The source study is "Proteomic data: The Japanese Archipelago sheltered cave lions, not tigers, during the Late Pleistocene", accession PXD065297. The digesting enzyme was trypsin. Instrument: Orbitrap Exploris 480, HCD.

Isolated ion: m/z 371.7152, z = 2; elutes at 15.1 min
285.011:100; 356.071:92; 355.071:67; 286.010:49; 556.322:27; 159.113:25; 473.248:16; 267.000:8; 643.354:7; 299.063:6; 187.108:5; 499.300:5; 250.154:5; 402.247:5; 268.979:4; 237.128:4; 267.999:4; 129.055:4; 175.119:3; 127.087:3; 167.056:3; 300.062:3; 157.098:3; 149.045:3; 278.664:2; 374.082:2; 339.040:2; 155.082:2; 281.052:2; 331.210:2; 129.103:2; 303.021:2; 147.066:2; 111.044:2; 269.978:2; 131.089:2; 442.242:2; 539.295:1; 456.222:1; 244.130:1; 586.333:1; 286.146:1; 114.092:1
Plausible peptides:
1. SVGPAGVR (80%)
Observed mass: 741.416 Da
Labelled peaks:
175.119 y1
331.210 y3
402.247 y4
499.300 y5
250.154 y5²⁺
556.322 y6
278.664 y6²⁺
187.108 b2
244.130 b3
539.295 y6-NH3
159.113 a2